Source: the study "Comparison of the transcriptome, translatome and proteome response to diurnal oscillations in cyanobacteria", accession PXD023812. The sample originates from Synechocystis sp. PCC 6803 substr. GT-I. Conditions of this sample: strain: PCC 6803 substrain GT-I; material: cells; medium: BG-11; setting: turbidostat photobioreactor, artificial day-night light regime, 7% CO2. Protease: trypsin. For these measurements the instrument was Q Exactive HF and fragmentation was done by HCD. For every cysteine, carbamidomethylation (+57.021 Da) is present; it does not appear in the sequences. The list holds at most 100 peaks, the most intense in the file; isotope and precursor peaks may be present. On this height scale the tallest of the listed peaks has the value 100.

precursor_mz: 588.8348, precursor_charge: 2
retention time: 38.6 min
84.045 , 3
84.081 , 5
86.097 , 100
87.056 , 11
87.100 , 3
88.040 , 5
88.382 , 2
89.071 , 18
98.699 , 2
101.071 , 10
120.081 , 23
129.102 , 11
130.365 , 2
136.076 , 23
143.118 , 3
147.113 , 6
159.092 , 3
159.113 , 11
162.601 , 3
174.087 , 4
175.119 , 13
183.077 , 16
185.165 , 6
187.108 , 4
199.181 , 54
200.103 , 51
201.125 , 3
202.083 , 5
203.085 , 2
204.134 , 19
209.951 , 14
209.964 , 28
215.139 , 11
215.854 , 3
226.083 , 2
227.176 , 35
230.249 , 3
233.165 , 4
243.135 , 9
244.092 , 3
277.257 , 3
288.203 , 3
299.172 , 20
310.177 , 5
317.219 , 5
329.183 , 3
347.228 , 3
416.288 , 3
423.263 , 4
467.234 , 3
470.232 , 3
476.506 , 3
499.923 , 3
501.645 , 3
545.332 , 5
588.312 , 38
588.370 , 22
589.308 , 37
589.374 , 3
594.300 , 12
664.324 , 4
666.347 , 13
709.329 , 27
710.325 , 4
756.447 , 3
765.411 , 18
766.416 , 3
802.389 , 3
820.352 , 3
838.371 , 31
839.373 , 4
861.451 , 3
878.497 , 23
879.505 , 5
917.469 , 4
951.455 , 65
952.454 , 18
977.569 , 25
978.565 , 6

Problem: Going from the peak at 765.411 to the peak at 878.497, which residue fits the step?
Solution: Between the peaks lies a gap of 113.086, matching leucine or isoleucine (L/I), for which the residue mass is 113.084.

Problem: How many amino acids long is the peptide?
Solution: Residues: 10.

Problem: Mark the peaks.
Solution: y1 +K 147.113; y2 +Y 310.177; y3 +L 423.263; y5 +EN 666.347; y6 +V 765.411; y7 +I 878.497; y8 +V 977.569; b2 +AQ 200.103; b3 +V 299.172; y1-H2O 129.102; b2-NH3 183.077; immonium E-H2O 84.045; immonium K-NH3 84.081; immonium L/I 86.097; immonium N 87.056; immonium Q 101.071; immonium Y 136.076; immonium L/I isotope 87.100; y6 isotope 766.416; y7 isotope 879.505; y8 isotope 978.565

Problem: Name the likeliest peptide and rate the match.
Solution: AQVIVENLYK
Estimated confidence: confident
Probable second peptide in the scan: LLLEDYQQR, 2+, precursor 589.31. Ions: y1 175.119; b2 227.176; y4 594.300; y5 709.329; y6 838.371; y7 951.455